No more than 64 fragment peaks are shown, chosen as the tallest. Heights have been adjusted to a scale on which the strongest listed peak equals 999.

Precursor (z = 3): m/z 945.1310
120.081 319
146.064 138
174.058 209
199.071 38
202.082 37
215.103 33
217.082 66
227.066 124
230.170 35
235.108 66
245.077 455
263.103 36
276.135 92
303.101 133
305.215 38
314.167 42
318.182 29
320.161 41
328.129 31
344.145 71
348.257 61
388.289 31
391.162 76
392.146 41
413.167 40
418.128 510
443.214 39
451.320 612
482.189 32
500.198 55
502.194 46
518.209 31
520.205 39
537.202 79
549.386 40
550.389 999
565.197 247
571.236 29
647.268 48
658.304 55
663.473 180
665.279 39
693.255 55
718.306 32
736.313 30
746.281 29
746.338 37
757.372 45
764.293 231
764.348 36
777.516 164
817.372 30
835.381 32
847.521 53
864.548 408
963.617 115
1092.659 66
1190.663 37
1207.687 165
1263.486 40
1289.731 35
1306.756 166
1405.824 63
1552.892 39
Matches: {"(ac)-MEDFQASEETAFVVDEVSNIVK(tmtpro)": "very high"}
Formula: C118[13C]7H194N26[15N]2O44S | Calculated mass: 2832.3700 Da | Intensity explained: 88% | Bond coverage: 17 of 21 | Protein: Dynein light chain Tctex-type 1 (Dynlt1, Q9Z336) | Protein's organism: Rattus norvegicus | Precursor neutral mass: 2832.371 Da | Residues the ladder does not order: S7-A11
Fragment ions: 451.320 (y1), 550.389 (y2), 663.473 (y3), 777.516 (y4), 864.548 (y5), 963.617 (y6), 1092.659 (y7), 1207.687 (y8), 1306.756 (y9), 1405.824 (y10), 1552.892 (y11), 174.058 (b1), 303.101 (b2), 418.128 (b3), 565.197 (b4), 693.255 (b5), 764.293 (b6), 847.521 (y5-NH3), 1190.663 (y8-NH3), 1289.731 (y9-NH3), 746.281 (b6-H2O), 1263.486 (b11-H2O), 146.064 (a1), 537.202 (a4), 199.071 (int SE-H2O), 202.082 (int SN), 215.103 (int VD), 217.082 (int SE), 227.066 (int ED-H2O), 235.108 (int DF-CO), 245.077 (int ED), 263.103 (int DF), 276.135 (int FQ), 318.182 (int AFV), 320.161 (int TAF), 344.145 (int VDE), 391.162 (int DFQ), 392.146 (int EDF), 443.214 (int VVDE), 520.205 (int EDFQ), 120.081 (imm. F), 305.215 (whole tag)

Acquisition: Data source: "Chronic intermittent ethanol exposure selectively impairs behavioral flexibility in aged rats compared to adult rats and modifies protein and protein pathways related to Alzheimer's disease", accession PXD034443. Taxon: Rattus norvegicus. Experimental condition: material: hippocampus; time: young adult (8 weeks old at start); tmt mix: ethanol gavage and water gavage rats; fraction: 11. Digestion of the proteins employed trypsin. The instrument used was Q Exactive HF.